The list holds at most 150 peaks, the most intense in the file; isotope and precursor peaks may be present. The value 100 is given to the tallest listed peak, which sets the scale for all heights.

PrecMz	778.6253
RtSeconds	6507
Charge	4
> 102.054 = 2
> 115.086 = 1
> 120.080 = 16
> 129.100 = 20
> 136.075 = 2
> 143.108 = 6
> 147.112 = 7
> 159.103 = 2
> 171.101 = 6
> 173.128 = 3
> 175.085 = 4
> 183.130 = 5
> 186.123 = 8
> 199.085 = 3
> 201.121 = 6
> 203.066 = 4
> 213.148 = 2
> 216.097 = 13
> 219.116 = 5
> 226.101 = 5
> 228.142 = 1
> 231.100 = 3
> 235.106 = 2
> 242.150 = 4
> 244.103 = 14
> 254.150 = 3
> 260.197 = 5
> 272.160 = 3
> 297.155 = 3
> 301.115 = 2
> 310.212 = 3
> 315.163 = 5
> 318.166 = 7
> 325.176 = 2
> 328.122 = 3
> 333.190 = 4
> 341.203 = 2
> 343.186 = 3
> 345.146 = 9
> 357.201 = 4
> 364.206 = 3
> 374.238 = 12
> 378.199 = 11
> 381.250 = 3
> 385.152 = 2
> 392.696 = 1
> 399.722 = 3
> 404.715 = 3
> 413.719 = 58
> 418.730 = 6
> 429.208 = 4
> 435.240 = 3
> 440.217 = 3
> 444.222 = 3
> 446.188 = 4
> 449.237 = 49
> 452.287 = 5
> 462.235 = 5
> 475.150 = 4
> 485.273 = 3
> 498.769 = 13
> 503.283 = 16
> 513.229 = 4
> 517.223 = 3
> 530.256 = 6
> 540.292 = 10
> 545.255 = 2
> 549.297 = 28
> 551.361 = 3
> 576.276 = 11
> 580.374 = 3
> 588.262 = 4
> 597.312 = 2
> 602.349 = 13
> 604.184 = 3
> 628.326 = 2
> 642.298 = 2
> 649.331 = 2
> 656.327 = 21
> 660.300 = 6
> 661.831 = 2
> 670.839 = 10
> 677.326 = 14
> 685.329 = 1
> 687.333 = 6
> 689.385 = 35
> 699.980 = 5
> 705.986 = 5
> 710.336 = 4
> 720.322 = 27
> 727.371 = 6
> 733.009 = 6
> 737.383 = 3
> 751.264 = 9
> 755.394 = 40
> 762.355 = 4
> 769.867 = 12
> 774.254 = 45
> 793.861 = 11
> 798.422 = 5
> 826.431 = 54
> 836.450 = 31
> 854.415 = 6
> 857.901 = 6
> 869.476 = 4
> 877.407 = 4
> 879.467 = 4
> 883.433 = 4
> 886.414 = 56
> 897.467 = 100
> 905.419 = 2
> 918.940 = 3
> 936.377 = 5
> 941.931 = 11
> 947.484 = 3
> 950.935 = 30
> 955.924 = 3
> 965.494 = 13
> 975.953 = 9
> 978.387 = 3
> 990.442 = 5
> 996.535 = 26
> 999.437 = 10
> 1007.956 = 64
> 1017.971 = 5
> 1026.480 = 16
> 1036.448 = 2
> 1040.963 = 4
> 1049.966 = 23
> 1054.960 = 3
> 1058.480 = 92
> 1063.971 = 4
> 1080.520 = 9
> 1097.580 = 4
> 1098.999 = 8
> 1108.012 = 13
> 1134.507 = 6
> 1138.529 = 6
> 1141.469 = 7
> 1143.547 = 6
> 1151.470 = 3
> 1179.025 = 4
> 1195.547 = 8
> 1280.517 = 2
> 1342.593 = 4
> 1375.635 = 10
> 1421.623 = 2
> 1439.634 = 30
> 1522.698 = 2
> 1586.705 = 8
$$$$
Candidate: DSDKPIVAAVTNEGKFPM[Oxidation]DDEFSVENLK (high, 99%)
Modified residues: oxidation on M18
Monoisotopic mass: 3110.4754 Da
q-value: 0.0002
Protein match: protein disulfide-isomerase (HPBE_LOCUS18372, A0A183G8Y5)
Organism: Heligmosomoides polygyrus
Measured neutral mass: 3110.472 Da
Order not shown by the fragments: D1-S2, D3-K4, P5-I6
Assigned peaks:
m/z 102.054: immonium E
m/z 120.080: immonium F
m/z 147.112: y1
m/z 186.123: internal GK
m/z 203.066: b2
m/z 216.097: internal TN
m/z 235.106: internal FS
m/z 242.150: internal VAA
m/z 254.150: internal AVT-H2O
m/z 260.197: y2
m/z 272.160: internal AVT
m/z 301.115: internal NEG
m/z 310.212: internal PIV
m/z 333.190: internal GKF
m/z 374.238: y3
m/z 378.199: b7^2
m/z 381.250: internal PIVA
m/z 404.715: b8-H2O^2
m/z 413.719: b8^2
m/z 418.730: y7^2
m/z 429.208: internal NEGK
m/z 446.188: b4
m/z 449.237: b9^2
m/z 452.287: internal PIVAA
m/z 462.235: internal EGKF
m/z 475.150: internal PM[Oxidation]DD
m/z 485.273: y4-H2O
m/z 498.769: b10^2
m/z 503.283: y4
m/z 540.292: b11-H2O^2
m/z 549.297: b11^2
m/z 597.312: b12-H2O^2
m/z 602.349: y5
m/z 628.326: a6
m/z 656.327: b6
m/z 661.831: b13-H2O^2
m/z 670.839: b13^2
m/z 689.385: y6
m/z 705.986: y18^3
m/z 720.322: y12^2
m/z 737.383: b7-H2O
m/z 751.264: internal PM[Oxidation]DDEF
m/z 755.394: b7
m/z 793.861: y13^2
m/z 826.431: b8
m/z 836.450: y7
m/z 854.415: y15-CH4SO^2
m/z 857.901: y14^2
m/z 869.476: a9
m/z 877.407: y15-H2O^2
m/z 886.414: y15^2
m/z 897.467: b9
m/z 918.940: y16-CH4SO^2
m/z 941.931: y16-H2O^2
m/z 947.484: y8-H2O
m/z 950.935: y16^2
m/z 965.494: y8
m/z 975.953: y17-CH4SO^2
m/z 996.535: b10
m/z 999.437: y17-NH3^2
m/z 1007.956: y17^2
m/z 1026.480: y18-CH4SO^2
m/z 1049.966: y18-NH3^2
m/z 1058.480: y18^2
m/z 1080.520: y9
m/z 1097.580: b11
m/z 1098.999: y19-H2O^2
m/z 1108.012: y19^2
m/z 1138.529: b21^2
m/z 1195.547: y10
m/z 1342.593: y11
m/z 1375.635: y12-CH4SO
m/z 1421.623: y12-H2O
m/z 1439.634: y12
m/z 1522.698: y13-CH4SO
m/z 1586.705: y13

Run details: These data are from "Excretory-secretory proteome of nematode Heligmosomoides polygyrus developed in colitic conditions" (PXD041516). The sample was obtained from Heligmosomoides polygyrus bakeri. Sample conditions: material: excretory-secretory products; time: L4 stage (6 days post infection). Protease used: trypsin. Tandem mass spectra were obtained on LTQ Orbitrap Elite.